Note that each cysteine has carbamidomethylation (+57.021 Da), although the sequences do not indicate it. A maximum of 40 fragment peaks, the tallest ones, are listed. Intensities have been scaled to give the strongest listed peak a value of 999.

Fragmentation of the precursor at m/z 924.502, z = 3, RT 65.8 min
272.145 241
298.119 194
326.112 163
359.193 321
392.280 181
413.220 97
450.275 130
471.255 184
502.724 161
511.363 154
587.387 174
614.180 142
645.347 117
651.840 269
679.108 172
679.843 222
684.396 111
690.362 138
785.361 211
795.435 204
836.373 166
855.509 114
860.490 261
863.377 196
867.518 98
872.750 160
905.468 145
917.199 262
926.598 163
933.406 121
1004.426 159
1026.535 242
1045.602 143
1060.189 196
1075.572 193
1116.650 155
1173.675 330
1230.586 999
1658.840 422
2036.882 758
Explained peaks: {"359.193": "y(3) +PDK", "860.490": "y(8)", "933.406": "b(9)"}
Top hit: MSNNSNTIAAILAGAAVGAAIGILFAPDK
Certainty: weak, 60%
Other possibilities: anything else (weak, 40%)

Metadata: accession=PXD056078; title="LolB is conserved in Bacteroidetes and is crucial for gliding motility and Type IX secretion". Taxonomy: Flavobacterium johnsoniae. Cleaved with trypsin. MS/MS acquired on timsTOF Pro.